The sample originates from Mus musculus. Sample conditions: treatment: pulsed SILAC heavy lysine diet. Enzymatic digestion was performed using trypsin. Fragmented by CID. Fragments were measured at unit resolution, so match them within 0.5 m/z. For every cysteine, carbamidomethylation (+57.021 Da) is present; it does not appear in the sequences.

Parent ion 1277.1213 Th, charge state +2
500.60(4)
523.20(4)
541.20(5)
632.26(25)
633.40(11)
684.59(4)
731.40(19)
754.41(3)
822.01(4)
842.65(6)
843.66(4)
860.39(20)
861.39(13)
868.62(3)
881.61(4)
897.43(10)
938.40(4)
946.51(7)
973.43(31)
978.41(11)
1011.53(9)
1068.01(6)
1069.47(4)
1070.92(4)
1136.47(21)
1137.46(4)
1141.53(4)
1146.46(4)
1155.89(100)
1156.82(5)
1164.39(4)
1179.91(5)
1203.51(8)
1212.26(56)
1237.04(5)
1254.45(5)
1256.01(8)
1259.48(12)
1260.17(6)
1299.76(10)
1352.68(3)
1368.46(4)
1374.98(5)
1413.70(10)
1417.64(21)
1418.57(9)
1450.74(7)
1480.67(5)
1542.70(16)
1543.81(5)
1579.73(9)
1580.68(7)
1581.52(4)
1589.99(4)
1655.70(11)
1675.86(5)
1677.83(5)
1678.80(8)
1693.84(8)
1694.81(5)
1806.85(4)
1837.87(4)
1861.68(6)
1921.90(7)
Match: (+43.01)-SIPTVNENLENYYLEVNELEK [fairly confident, 85%]
Modified residues: carbamylation on the N-terminus
Formula: C112H173N27O41
Monoisotopic mass: 2552.2282 Da
Intensity explained: 68%
Backbone bonds with an ion: 12 of 20
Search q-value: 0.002
Taxon: Mus musculus
Measured neutral mass: 2552.228 Da
Order not shown by the fragments: P3-V5, N6-N8, N17-K21
Peak annotations: b5-H2O at 523.20 | b5 at 541.20 | y5 at 632.26 | y5 13C at 633.40 | y6 at 731.40 | y7 at 860.39 | y7 13C at 861.39 | y8 at 973.43 | b9 at 1011.53 | y9 at 1136.47 | y9 13C at 1137.46 | y19(2+) at 1155.89 | y20(2+) at 1212.26 | b11 at 1254.45 | y10 at 1299.76 | y11 at 1413.70 | b12 at 1417.64 | b12 13C at 1418.57 | y12 at 1542.70 | y12 13C at 1543.81 | b13 at 1580.68 | b13 13C at 1581.52 | y13 at 1655.70 | b14-H2O at 1675.86 | b14 at 1693.84 | b14 13C at 1694.81 | b16 at 1921.90